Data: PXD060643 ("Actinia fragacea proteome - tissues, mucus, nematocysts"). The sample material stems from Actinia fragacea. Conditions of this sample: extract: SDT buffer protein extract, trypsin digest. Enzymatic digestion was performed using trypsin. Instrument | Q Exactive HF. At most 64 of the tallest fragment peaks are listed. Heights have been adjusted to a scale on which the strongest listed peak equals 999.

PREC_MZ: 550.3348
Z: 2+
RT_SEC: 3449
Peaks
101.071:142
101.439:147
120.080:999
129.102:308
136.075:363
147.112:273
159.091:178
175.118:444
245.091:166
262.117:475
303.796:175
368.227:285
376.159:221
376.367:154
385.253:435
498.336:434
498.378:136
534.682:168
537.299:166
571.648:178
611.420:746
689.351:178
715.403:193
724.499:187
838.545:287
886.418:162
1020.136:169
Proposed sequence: FNNILIPLR, 99%
PTMs: none
Formula: C52H86N14O12
Monoisotopic mass: 1098.6550 Da
Precursor error: +0.1 ppm
Cleavages seen: 6 of 8
Explained peaks:
Imm-F 120.080
y1 175.118
b2-NH3 245.091
b2 262.117
y3-NH3 368.227
b3 376.159
y3 385.253
y4 498.336
y5 611.420
b6 715.403
y6 724.499
y7 838.545